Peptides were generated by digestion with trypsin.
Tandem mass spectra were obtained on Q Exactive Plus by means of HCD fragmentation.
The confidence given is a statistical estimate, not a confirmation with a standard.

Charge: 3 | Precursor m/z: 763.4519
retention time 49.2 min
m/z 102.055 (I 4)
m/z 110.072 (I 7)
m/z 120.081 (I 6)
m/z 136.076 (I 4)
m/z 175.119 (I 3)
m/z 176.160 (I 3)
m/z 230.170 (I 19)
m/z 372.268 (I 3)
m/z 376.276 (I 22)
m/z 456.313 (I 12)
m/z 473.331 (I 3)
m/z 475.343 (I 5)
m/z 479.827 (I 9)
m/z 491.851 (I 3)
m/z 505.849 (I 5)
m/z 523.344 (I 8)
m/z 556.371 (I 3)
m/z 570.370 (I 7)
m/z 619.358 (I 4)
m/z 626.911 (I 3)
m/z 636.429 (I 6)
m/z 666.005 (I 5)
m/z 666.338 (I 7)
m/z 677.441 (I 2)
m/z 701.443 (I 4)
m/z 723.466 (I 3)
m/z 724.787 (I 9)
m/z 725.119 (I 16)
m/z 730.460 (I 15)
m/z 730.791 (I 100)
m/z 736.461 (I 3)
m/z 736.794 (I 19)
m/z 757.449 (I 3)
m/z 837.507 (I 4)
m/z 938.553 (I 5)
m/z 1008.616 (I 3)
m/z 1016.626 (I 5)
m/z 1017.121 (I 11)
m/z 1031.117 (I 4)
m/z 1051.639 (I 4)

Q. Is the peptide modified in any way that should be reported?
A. Yes. Present: a TMT 6/10/11-plex tag on the N-terminus, a TMT 6/10/11-plex tag on K1, phosphorylation on S4 and a TMT 6/10/11-plex tag on K13.

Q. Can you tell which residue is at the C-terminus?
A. Residue: lysine (K).

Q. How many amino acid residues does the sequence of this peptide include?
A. Residue count: 13.

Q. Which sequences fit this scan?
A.
#1 (tmt)-K(tmt)RVS(ph)VELTNSLFK(tmt)	high, 99%

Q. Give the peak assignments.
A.
ion	m/z
immonium E	102.055
immonium F	120.081
cleaved tag	230.170
b2++	372.268
y1+	376.276
b4-H3PO4++	456.313
b5-H3PO4++	505.849
y2+	523.344
b6-H3PO4++	570.370
b6++	619.358
b7-H3PO4++	626.911
y3+	636.429
b8-H3PO4++	677.441
y4+	723.466
precursor-H3PO4+++	730.791
precursor-H2O+++	757.449
y5+	837.507
y6+	938.553
y7+	1051.639

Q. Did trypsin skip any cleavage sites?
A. 2 missed: after K1 and R2.

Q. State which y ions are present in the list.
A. y1, y2, y3, y4, y5, y6 and y7.

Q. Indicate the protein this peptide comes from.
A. Junction plakoglobin (Jup, Q02257), residues 662 to 674.

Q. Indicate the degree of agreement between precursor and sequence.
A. From the calculated m/z, 763.4497, an error of +2.8 ppm follows.